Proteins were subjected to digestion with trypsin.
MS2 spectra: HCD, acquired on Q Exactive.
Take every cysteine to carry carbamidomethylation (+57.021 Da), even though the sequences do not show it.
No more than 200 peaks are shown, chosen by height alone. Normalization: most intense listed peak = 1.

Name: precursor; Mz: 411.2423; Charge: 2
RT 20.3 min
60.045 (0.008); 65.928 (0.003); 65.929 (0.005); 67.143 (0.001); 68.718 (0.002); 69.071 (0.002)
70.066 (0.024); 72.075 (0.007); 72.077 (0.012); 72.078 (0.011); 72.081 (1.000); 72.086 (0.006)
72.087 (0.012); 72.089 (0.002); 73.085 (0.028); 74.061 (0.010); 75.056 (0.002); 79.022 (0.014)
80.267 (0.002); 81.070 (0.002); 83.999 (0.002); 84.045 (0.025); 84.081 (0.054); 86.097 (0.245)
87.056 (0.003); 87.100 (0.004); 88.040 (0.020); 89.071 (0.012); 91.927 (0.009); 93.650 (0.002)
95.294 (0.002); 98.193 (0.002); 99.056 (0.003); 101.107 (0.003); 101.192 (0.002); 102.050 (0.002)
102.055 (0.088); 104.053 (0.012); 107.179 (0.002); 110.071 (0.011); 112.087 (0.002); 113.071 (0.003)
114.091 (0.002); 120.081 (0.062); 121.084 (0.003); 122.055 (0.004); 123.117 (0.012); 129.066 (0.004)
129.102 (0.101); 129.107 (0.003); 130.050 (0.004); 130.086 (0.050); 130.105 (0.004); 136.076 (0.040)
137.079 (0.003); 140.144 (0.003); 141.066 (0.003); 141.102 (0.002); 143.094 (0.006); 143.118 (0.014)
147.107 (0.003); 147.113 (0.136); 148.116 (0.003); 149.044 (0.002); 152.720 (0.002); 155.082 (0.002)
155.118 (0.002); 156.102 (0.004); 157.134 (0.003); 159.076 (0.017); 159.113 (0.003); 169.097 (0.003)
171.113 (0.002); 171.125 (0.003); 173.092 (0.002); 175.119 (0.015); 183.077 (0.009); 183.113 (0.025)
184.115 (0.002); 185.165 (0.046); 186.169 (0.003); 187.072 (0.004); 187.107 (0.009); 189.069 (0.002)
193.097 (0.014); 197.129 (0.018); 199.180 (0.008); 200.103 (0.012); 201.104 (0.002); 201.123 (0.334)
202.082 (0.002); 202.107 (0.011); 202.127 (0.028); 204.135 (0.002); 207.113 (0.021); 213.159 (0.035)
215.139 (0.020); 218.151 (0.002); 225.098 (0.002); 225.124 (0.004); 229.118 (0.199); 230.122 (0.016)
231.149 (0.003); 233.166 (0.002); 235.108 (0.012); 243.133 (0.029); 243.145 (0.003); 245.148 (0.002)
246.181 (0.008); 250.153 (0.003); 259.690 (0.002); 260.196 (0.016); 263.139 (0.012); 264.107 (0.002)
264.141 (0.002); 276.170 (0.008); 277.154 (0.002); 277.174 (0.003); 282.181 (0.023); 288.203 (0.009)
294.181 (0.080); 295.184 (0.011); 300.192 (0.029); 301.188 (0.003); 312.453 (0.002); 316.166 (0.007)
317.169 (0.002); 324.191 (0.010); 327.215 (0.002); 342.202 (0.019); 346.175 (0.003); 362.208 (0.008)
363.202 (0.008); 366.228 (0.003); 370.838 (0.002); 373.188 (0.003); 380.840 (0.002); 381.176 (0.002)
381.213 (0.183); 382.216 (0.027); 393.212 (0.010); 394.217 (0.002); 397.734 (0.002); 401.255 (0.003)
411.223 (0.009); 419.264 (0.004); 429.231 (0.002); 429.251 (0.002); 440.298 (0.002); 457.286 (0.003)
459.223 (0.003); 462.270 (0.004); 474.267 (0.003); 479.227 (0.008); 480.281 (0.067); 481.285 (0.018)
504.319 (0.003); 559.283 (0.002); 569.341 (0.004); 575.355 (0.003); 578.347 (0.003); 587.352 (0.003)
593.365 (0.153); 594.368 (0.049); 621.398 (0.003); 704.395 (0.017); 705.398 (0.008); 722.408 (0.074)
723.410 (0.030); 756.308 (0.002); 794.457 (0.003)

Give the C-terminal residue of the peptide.
Lysine (K)

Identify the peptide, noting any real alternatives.
VELVSFK (prob. 99%)

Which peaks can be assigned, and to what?
mz,ion
60.045,immonium S
72.081,immonium V
84.045,immonium E-H2O
84.081,immonium K-NH3
86.097,immonium L/I
87.100,immonium L/I iso1
101.107,immonium K
102.055,immonium E
120.081,immonium F
121.084,immonium F iso1
129.102,y(1)-H2O
130.086,y(1)-NH3
147.113,y(1)
148.116,y(1) iso1
159.113,int(VS-CO)
169.097,int(VS-H2O)
185.165,int(LV-CO)
186.169,int(LV-CO) iso1
187.107,int(VS)
201.123,a(2)
202.127,a(2) iso1
207.113,int(SF-CO)
213.159,int(LV)
215.139,int(EL-CO)
225.124,int(EL-H2O)
229.118,b(2)
230.122,b(2) iso1
235.108,int(SF)
243.133,int(EL)
276.170,y(2)-H2O
277.154,y(2)-NH3
277.174,y(2)-H2O iso1
282.181,int(LVS-H2O)
294.181,y(2)
295.184,y(2) iso1
300.192,int(LVS)
324.191,b(3)-H2O
342.202,b(3)
363.202,y(3)-H2O
381.213,y(3)
382.216,y(3) iso1
429.231,int(ELVS)
462.270,y(4)-H2O
480.281,y(4)
481.285,y(4) iso1
575.355,y(5)-H2O
593.365,y(5)
594.368,y(5) iso1
704.395,y(6)-H2O
705.398,y(6)-H2O iso1
722.408,y(6)
723.410,y(6) iso1

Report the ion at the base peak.
The peak at m/z 72.081 belongs to immonium V, i.e. the immonium ion of valine.

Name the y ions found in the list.
y1, y2, y3, y4, y5 and y6.